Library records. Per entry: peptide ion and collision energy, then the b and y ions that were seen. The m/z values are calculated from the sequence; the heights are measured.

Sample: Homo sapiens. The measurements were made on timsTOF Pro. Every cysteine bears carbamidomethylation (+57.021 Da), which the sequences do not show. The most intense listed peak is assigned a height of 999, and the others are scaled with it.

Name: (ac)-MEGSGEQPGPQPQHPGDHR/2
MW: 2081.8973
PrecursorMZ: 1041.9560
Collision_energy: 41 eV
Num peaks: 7
312.178 999 y2
360.122 237 b3
581.279 421 y5
633.218 202 b6
718.338 175 y6
943.449 96 y8
1168.561 96 y10

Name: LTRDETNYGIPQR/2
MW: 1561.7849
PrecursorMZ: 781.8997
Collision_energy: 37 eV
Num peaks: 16
303.178 352 y2
371.240 338 b3
400.230 999 y3
486.267 331 b4
570.336 218 y5
615.310 640 b5
716.357 197 b6
733.399 190 y6
830.400 429 b7
847.442 366 y7
948.490 232 y8
1050.485 162 b9
1077.532 225 y9
1163.569 155 b10
1192.559 274 y10
1388.680 70 b12

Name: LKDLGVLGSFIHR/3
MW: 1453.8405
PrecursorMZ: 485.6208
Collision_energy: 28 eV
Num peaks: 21
242.186 181 b2
312.178 276 y2
313.697 311 b6++
330.185 176 y5++
357.213 321 b3
358.696 125 y6++
415.238 311 y7++
425.262 286 y3
527.319 196 b5
549.825 105 y10++
572.330 472 y4
572.342 206 b11++
626.387 276 b6
659.362 231 y5
671.385 60 y12++
716.384 999 y6
739.471 125 b7
796.493 271 b8
829.468 618 y7
928.536 55 y8
985.558 236 y9

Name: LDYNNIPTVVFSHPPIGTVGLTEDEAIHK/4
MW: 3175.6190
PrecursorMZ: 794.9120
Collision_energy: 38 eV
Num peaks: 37
284.172 478 y2
356.685 423 y6++
392.182 467 b3
397.256 380 y3
421.206 640 y7++
468.293 640 y4
471.730 956 y8++
506.225 510 b4
528.272 619 y9++
556.783 521 y10++
597.336 315 y5
606.317 369 y11++
620.267 684 b5
656.841 673 y12++
685.352 380 y13++
712.362 467 y6
733.352 999 b6
741.894 586 y14++
750.878 445 b13++
790.420 358 y15++
830.404 109 b7
838.946 456 y16++
841.405 554 y7
931.452 619 b8
942.453 554 y8
950.992 576 y18++
1024.526 402 y19++
1055.537 445 y9
1074.060 380 y20++
1112.558 489 y10
1118.094 510 b21++
1123.594 510 y21++
1174.118 695 y22++
1222.645 662 y23++
1290.653 228 b24++
1312.674 304 y12
1369.696 576 y13

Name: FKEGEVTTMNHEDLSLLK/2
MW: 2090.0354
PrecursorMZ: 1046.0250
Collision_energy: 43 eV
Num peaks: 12
260.197 648 y2
276.171 175 b2
373.281 561 y3
405.213 386 b3
462.235 210 b4
573.397 701 y5
591.277 999 b5
690.346 210 b6
954.525 614 y8
1068.568 228 y9
1199.609 228 y10
1401.704 421 y12

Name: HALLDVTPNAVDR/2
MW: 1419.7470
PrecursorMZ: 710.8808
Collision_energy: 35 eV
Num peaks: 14
322.187 999 b3
435.271 234 b4
460.251 201 y4
550.298 540 b5
574.294 201 y5
649.367 443 b6
671.347 548 y6
750.414 258 b7
772.395 548 y7
871.463 435 y8
986.490 548 y9
1099.574 532 y10
1212.658 338 y11
1246.643 177 b12

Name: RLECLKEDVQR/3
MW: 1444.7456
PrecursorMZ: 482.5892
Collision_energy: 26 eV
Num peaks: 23
270.192 136 b2
280.136 165 b4++
303.178 148 y2
387.709 185 y6++
399.235 318 b3
402.246 363 y3
444.251 59 y7++
465.247 159 b7++
517.273 221 y4
522.761 210 b8++
524.266 106 y8++
559.266 369 b4
572.295 119 b9++
588.788 64 y9++
636.324 189 b10++
645.330 144 y10++
646.315 999 y5
672.350 454 b5
774.410 134 y6
800.445 89 b6
887.495 23 y7
1047.525 49 y8
1176.568 142 y9

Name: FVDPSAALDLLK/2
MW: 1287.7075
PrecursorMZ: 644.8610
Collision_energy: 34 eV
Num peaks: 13
247.144 641 b2
362.171 305 b3
373.281 284 y3
459.224 105 b4
488.308 999 y4
601.392 620 y5
672.429 515 y6
688.330 347 b7
743.466 810 y7
801.414 231 b8
830.498 757 y8
927.551 694 y9
1042.578 558 y10

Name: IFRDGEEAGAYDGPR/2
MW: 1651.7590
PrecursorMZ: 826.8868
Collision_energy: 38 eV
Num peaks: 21
329.193 999 y3
417.261 73 b3
444.220 89 y4
532.288 182 b4
589.309 126 b5
607.283 189 y5
678.321 275 y6
718.352 308 b6
735.342 146 y7
806.379 255 y8
847.394 212 b7
918.432 116 b8
935.422 199 y9
975.453 116 b9
1046.490 116 b10
1064.464 79 y10
1121.486 136 y11
1209.553 76 b11
1236.513 73 y12
1324.580 112 b12
1381.602 142 b13

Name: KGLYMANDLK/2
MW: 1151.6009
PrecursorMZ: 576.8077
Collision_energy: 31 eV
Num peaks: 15
260.197 790 y2
299.208 660 b3
375.224 258 y3
462.271 508 b4
489.267 467 y4
560.304 532 y5
593.312 475 b5
664.349 161 b6
691.344 572 y6
778.392 81 b7
854.408 999 y7
893.419 983 b8
967.492 97 y8
1006.503 556 b9
1024.513 620 y9

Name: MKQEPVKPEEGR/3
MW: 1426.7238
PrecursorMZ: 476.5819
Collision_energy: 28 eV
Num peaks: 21
232.140 79 y2
260.143 62 b2
294.143 139 y5++
357.186 11 b6++
358.190 71 y6++
361.183 103 y3
388.201 112 b3
407.725 11 y7++
456.251 162 y8++
490.226 93 y4
517.244 9 b4
520.772 95 y9++
584.801 36 y10++
587.278 999 y5
614.297 22 b5
648.849 80 y11++
713.365 52 b6
715.373 150 y6
814.442 52 y7
911.495 134 y8
1040.537 20 y9